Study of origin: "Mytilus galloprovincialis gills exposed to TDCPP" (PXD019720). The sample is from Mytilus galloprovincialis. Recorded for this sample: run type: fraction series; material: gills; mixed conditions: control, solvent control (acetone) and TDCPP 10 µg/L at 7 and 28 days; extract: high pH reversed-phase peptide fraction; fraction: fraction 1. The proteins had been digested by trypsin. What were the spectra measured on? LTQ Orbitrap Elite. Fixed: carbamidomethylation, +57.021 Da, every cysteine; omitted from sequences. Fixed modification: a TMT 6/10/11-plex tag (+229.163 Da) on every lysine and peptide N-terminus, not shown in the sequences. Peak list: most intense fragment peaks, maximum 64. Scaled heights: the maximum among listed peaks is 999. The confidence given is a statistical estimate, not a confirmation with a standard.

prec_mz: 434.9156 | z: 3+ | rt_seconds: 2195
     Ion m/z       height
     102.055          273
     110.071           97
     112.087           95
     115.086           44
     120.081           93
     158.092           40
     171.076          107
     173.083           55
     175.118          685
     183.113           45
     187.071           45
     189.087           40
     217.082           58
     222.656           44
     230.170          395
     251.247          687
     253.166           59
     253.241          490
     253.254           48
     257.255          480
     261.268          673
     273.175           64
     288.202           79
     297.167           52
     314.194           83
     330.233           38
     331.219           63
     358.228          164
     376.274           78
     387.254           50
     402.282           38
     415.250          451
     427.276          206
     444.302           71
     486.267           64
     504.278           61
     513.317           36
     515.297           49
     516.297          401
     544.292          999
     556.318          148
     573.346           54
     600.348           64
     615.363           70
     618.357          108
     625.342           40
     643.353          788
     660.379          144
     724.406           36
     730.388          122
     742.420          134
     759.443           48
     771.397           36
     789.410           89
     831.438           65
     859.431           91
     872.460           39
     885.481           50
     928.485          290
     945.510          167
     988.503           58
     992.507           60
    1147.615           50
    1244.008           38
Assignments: Imm-E (102.055), Imm-R-17 (112.087), y1-17 (158.092), y1 (175.118), internal-GE (187.071), internal-SE-28 (189.087), internal-SE (217.082), y3^2 (222.656), intact tag (230.170), y2-17 (314.194), a1 (330.233), y2 (331.219), b1 (358.228), a2 (387.254), b2 (415.250), y3-17 (427.276), y3 (444.302), internal-SEIR (486.267), a3 (516.297), b3 (544.292), y4-17 (556.318), y4 (573.346), a4 (615.363), b4-18 (625.342), b4 (643.353), y5 (660.379), b5 (730.388), y6-17 (742.420), y6 (759.443), a6 (831.438), b6 (859.431), y8-17 (928.485), y8 (945.510)
Leading candidate: QGEVSEIRR
Posterior probability: 99%
Could also be: n/a
Modifications: only the fixed ones | Formula: C51[13C]4H96N17[15N]O18 | Intensity explained: 62% | Backbone bonds with an ion: 8 of 8 | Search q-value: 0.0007 | Protein: Dimethylargininase (MGAL_10B057303, A0A8B6D255) | Location: 97-105 | Observed mass: 1301.725 Da | Order taken from the database: none